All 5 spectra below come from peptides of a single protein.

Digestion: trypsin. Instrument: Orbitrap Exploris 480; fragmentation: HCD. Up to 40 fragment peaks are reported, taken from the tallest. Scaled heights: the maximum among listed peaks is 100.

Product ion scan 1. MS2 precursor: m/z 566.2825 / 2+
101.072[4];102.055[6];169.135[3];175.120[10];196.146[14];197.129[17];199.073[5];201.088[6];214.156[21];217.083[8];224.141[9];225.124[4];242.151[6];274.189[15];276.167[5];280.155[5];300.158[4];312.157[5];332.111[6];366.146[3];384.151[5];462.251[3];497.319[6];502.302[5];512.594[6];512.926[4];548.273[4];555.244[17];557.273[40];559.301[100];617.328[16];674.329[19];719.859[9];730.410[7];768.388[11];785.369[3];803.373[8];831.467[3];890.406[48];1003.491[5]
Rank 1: QLSEDPWTR (confidence 0.90)
Identified fragments: a1 (101.072); imm. E (102.055); y1 (175.120); internal-SE-H2O (199.073); a2 (214.156); internal-SE (217.083); b2-H2O (224.141); b2-NH3 (225.124); b2 (242.151); y2 (276.167); y4++ (280.155); b3-NH3 (312.157); internal-SED (332.111); y3 (462.251); b5-H2O (555.244); prec-H2O++ (557.273); y4 (559.301); y5 (674.329); y6-H2O (785.369); y6 (803.373); y7 (890.406); y8 (1003.491)

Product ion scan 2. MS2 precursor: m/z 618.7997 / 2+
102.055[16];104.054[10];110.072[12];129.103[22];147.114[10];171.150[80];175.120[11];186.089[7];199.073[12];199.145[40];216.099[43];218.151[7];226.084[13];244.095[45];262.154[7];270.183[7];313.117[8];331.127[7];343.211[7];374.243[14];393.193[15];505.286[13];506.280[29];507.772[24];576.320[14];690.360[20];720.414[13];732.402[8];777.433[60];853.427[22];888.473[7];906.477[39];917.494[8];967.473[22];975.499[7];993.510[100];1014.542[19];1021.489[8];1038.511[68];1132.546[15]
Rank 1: NESEGTIIMSR (confidence 0.99)
Identified fragments: imm. E (102.055); imm. M (104.054); y1 (175.120); a2 (216.099); b2-H2O (226.084); b2 (244.095); y2 (262.154); b3-H2O (313.117); b3 (331.127); y3 (393.193); y4 (506.280); y6 (720.414); y7 (777.433); y8-H2O (888.473); y8 (906.477); y9-H2O (975.499); y9 (993.510)
Looks chimeric with: VVANYNAMGVAK, 2+, precursor 618.83. Ions: y1 (147.114); b2 (199.145); y2 (218.151); b3 (270.183); y4 (374.243); y5 (505.286); y6 (576.320); y8 (853.427); y9 (967.473); y10 (1038.511)

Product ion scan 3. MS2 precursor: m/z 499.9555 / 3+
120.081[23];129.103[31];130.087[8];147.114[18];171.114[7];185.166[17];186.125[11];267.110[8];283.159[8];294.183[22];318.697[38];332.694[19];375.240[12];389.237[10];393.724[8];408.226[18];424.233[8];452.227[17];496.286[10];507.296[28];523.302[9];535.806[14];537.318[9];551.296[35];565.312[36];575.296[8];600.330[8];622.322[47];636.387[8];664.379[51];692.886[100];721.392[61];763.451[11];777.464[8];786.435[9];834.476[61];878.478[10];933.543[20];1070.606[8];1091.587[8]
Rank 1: IGKEHVLVDVNFK (confidence 0.99)
Identified fragments: imm. F (120.081); y1-H2O (129.103); y1-NH3 (130.087); y1 (147.114); b2 (171.114); internal-GK (186.125); internal-EH (267.110); b5++ (283.159); y2 (294.183); b6++ (332.694); b7++ (389.237); y3 (408.226); internal-GKEH (452.227); b9++ (496.286); y4 (507.296); y9++ (535.806); a5 (537.318); b5 (565.312); y10++ (600.330); y5 (622.322); a6 (636.387); b6 (664.379); y12++ (692.886); y6 (721.392); b7 (777.464); y7 (834.476); y8 (933.543); y9 (1070.606)

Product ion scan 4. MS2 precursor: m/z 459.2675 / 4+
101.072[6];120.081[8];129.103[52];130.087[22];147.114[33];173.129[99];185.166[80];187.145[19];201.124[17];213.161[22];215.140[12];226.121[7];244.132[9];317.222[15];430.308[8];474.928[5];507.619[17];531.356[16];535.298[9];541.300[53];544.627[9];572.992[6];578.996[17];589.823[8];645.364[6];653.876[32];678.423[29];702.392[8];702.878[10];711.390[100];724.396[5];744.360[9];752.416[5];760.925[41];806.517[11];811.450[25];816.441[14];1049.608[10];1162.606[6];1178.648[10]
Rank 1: VLTVDKENEKFTLGIK (confidence 0.99)
Identified fragments: imm. F (120.081); y1-H2O (129.103); y1-NH3 (130.087); y1 (147.114); internal-TV-CO (173.129); a2 (185.166); internal-LT-CO (187.145); internal-TV (201.124); b2 (213.161); internal-LT (215.140); internal-DK (244.132); y3 (317.222); y4 (430.308); y13+++ (507.619); y5 (531.356); y14+++ (541.300); y15+++ (578.996); y10++ (589.823); y11-NH3++ (645.364); y11++ (653.876); y6 (678.423); b12++ (702.878); y12++ (711.390); y13-NH3++ (752.416); y13++ (760.925); y7 (806.517); y14++ (811.450); y9 (1049.608); y10 (1178.648)

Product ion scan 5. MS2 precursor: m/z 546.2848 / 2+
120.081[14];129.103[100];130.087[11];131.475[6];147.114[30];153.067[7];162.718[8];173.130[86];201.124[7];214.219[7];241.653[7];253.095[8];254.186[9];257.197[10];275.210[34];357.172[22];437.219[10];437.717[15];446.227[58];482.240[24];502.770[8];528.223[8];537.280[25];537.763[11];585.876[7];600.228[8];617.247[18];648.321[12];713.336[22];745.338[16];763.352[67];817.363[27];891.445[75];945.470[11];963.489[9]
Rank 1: SIKDEEDKK (confidence 0.99)
Identified fragments: y1-H2O (129.103); y1-NH3 (130.087); y1 (147.114); a2 (173.130); b2 (201.124); y2-H2O (257.197); y2 (275.210); y7-H2O++ (437.219); y7-NH3++ (437.717); y7++ (446.227); y8++ (502.770); prec-H2O++ (537.280); y5 (648.321); y6-H2O (745.338); y6 (763.352); b7 (817.363); y7 (891.445); b8 (945.470)

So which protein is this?
Small ribosomal subunit protein bS1 (C3Y92_01540, A0A4P6HG13, Solidesulfovibrio carbinolicus).

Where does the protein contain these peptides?
IGKEHVLVDVNFK (47-59), NESEGTIIMSR (92-102), VLTVDKENEKFTLGIK (435-450), QLSEDPWTR (451-459), SIKDEEDKK (537-545).

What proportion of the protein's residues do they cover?
58 of 576 residues, which is 10%.